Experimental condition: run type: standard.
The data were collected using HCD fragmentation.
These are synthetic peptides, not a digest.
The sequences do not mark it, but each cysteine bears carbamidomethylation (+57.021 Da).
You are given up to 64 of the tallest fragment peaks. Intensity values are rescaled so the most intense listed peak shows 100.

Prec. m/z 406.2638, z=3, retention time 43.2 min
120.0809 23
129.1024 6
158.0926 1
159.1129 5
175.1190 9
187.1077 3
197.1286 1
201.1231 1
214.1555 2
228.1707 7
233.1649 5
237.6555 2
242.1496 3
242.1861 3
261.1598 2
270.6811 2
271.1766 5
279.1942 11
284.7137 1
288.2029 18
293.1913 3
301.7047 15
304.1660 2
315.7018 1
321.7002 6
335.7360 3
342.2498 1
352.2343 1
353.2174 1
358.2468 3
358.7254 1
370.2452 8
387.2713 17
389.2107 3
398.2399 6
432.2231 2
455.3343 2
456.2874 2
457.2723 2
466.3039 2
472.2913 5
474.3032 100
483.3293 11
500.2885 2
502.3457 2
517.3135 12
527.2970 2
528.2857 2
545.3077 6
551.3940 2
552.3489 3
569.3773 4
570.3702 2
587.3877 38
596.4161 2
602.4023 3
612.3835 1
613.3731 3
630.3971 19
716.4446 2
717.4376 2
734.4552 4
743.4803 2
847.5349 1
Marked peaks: 120.0809 = imm. F, 158.0926 = y1-NH3, 159.1129 = SV-CO internal, 175.1190 = y1, 187.1077 = SV internal, 201.1231 = LS internal, 214.1555 = QI-CO internal, 233.1649 = b4-H2O++, 237.6555 = y4++, 242.1496 = QI internal, 242.1861 = b2, 261.1598 = IF internal, 271.1766 = y2-NH3, 288.2029 = y2, 315.7018 = b5++, 342.2498 = a3, 352.2343 = b3-H2O, 353.2174 = b3-NH3, 358.7254 = y6-H2O++, 370.2452 = b3, 387.2713 = y3, 455.3343 = a4, 457.2723 = y4-NH3, 466.3039 = b4-NH3, 474.3032 = y4, 483.3293 = b4, 517.3135 = KQIF internal, 552.3489 = y9++, 569.3773 = y5-H2O, 587.3877 = y5, 602.4023 = a5, 612.3835 = b5-H2O, 613.3731 = b5-NH3, 630.3971 = b5, 716.4446 = y6-H2O, 734.4552 = y6, 743.4803 = b6, 847.5349 = y7
Proposed peptides: {"LKQIFLSVLR": 0.99}
Modified residues: none
Elemental formula: C58H101N15O13
Matched intensity: 77%
Bond coverage: 9 of 9